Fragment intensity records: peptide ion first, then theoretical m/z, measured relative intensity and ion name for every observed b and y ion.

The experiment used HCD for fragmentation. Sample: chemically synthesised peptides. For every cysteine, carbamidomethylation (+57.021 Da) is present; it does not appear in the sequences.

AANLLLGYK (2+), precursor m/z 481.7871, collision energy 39
143.081 529 b2
147.113 579 y1
257.124 519 b3
310.176 490 y2
367.198 999 y3
370.208 100 b4
480.282 789 y4
593.366 460 y5
706.450 140 y6
820.493 100 y7
891.530 30 y8

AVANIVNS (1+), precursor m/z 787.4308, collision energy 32
171.113 350 b2
220.093 80 y2
242.150 200 b3
319.161 70 y3
356.193 999 b4
469.277 859 b5
546.288 20 y5
568.345 130 b6
682.388 20 b7

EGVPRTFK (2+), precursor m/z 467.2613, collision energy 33
147.113 190 y1
187.071 270 b2
286.140 20 b3
294.181 30 y2
324.695 240 y5++
374.229 30 y6++
395.229 30 y3
402.740 30 y7++
539.294 10 b5
551.330 70 y4
640.341 30 b6
648.383 999 y5
747.451 40 y6
787.410 80 b7
804.473 110 y7

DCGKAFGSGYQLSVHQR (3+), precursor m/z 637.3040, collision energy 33
175.119 340 y1
220.622 90 y3++
276.065 140 b2
303.178 210 y2
313.672 80 y5++
333.086 40 b3
370.214 70 y6++
434.243 20 y7++
440.236 400 y3
440.685 30 b9++
461.181 30 b4
532.218 90 b5
539.305 240 y4
544.286 30 y9++
586.245 30 b11++
587.802 30 y10++
616.313 70 y11++
626.337 999 y5
679.287 70 b6
686.304 20 b13++
689.847 80 y12++
725.365 60 y13++
736.308 40 b7
739.421 679 y6
789.413 70 y14++
804.367 20 b15++
817.924 40 y15++
867.480 300 y7
880.362 240 b9
1030.543 40 y8
1043.425 100 b10
1087.564 30 y9
1171.484 30 b11
1174.596 30 y10
1231.618 50 y11
1378.686 20 y12

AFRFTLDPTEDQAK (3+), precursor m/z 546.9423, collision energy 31
147.113 140 y1
218.150 60 y2
219.113 60 b2
312.169 40 b5++
346.208 90 y3
368.711 20 b6++
375.214 70 b3
394.693 999 y7++
426.224 150 b7++
452.206 70 y8++
461.235 130 y4
474.751 20 b8++
522.282 50 b4
525.274 30 b9++
590.278 300 y5
623.330 330 b5
691.326 390 y6
710.857 20 y12++
736.414 230 b6
784.391 20 y13++
788.378 589 y7
851.441 849 b7
903.405 80 y8

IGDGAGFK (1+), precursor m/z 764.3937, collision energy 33
147.113 300 y1
171.113 40 b2
286.140 70 b3
294.181 350 y2
343.161 90 b4
351.203 959 y3
414.198 60 b5
422.240 300 y4
471.220 110 b6
479.261 999 y5
594.288 320 y6
618.288 120 b7
651.310 559 y7

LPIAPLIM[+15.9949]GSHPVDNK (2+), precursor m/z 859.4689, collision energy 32
211.144 999 b2
261.156 410 y2
324.228 500 b3
376.183 180 y3
395.265 789 b4
475.251 40 y4
492.318 80 b5
557.271 60 y10++
572.304 609 y5
605.402 120 b6
613.814 20 y11++
662.340 480 y12++
697.858 270 y13++
709.363 110 y6
718.486 50 b7
729.395 40 b14++
754.401 40 y14++
786.416 30 b15++
796.395 60 y7
802.927 210 y15++
853.416 210 y8
865.522 30 b8
1000.452 200 y9
1009.575 10 b10
1113.536 120 y10
1146.634 70 b11
1226.620 50 y11
1323.673 709 y12
1342.755 20 b13
1394.710 180 y13
1457.782 40 b14
1507.794 70 y14

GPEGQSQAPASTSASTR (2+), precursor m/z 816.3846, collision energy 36
155.081 180 b2
175.119 60 y1
276.167 20 y2
284.124 220 b3
341.146 50 b4
363.199 40 y3
434.236 30 y4
439.222 20 y9++
469.204 50 b5
521.268 50 y5
556.236 20 b6
622.315 50 y6
709.348 80 y7
755.332 20 b8
780.385 50 y8
877.437 999 y9
948.474 420 y10
1076.533 170 y11
1163.565 380 y12
1291.624 40 y13
1348.645 110 y14
1477.688 50 y15

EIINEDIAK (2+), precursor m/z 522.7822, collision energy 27
147.113 60 y1
218.150 90 y2
243.134 220 b2
331.234 40 y3
345.177 20 y6++
356.218 10 b3
401.719 220 y7++
446.261 110 y4
575.304 220 y5
689.346 999 y6
802.430 789 y7
915.515 20 y8

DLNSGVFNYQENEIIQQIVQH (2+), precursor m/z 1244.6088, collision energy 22
156.077 240 y1
284.135 280 y2
383.204 869 y3
496.288 370 y4
586.283 490 b6
624.346 470 y5
733.352 220 b7
752.405 999 y6
847.394 310 b8
865.489 899 y7
951.971 160 y15++
978.573 370 y8
1001.505 120 y16++
1010.458 400 b9
1030.016 230 y17++
1073.532 380 y18++
1107.616 120 y9
1130.553 440 y19++
1138.516 220 b10
1221.659 250 y10
1267.559 170 b11
1350.701 180 y11
1478.760 130 y12

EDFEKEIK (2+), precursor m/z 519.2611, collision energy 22
147.113 270 y1
245.077 160 b2
260.197 999 y2
389.239 60 y3
392.145 50 b3
397.226 519 y6++
454.740 230 y7++
517.334 220 y4
521.188 70 b4
646.377 150 y5
649.283 90 b5
778.325 679 b6
793.445 300 y6
891.409 210 b7
908.472 50 y7

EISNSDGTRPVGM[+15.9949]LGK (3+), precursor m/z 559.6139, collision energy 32
147.113 330 y1
204.134 210 y2
243.134 240 b2
317.218 130 y3
359.202 40 y7++
437.252 70 y8++
487.776 40 y9++
516.287 500 y10++
521.275 60 y5
573.800 240 y11++
617.316 559 y12++
620.344 30 y6
674.338 240 y13++
717.396 100 y7
717.854 999 y14++
774.396 70 y15++

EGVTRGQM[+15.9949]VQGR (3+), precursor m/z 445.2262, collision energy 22
175.119 20 y1
180.603 30 y3++
187.071 60 b2
230.137 50 y4++
232.140 230 y2
286.140 20 b3
303.655 180 y5++
360.199 759 y3
367.684 30 y6++
396.195 90 y7++
459.267 609 y4
474.246 619 y8++
487.740 10 b9++
524.769 999 y9++
574.304 230 y10++
602.814 210 y11++
606.303 380 y5
791.383 50 y7